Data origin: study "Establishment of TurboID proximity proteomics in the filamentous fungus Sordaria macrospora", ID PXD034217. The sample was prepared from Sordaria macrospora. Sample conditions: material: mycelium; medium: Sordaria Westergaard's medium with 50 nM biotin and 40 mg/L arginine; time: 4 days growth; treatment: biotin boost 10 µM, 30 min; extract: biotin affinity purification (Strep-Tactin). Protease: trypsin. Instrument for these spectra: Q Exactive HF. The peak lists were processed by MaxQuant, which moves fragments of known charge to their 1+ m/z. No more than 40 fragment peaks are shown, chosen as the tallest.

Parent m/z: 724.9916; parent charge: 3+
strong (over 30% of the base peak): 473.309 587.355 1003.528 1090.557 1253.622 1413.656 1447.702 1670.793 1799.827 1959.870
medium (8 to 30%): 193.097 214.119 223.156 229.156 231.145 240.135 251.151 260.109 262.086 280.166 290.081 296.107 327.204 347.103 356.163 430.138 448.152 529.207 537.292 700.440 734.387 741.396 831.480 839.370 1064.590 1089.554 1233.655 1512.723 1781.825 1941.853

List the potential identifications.
GGVC(cam)EGTVC(cam)YSGDMLNPTKK, 0.99

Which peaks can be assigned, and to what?
214.119: b3; 260.109: int(VC(cam)); 262.086: int(C(cam)E-28); 290.081: int(C(cam)E); 327.204: int(PTK); 347.103: int(C(cam)EG); 448.152: int(C(cam)EGT); 473.309: y4; 587.355: y5; 700.440: y6; 831.480: y7; 1003.528: y9; 1090.557: y10; 1253.622: y11; 1413.656: y12; 1512.723: y13; 1670.793: y15; 1781.825: y16-18; 1799.827: y16; 1941.853: y17-18; 1959.870: y17

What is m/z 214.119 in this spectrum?
mz=214.119; ion=b3; description=the first 3 residues (GGV), charge 1+

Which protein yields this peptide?
Pyruvate carboxylase (SMACR_05967, A0A8S8ZUM7), residues 670 to 689.

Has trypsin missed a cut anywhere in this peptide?
Uncut after K19; total 1.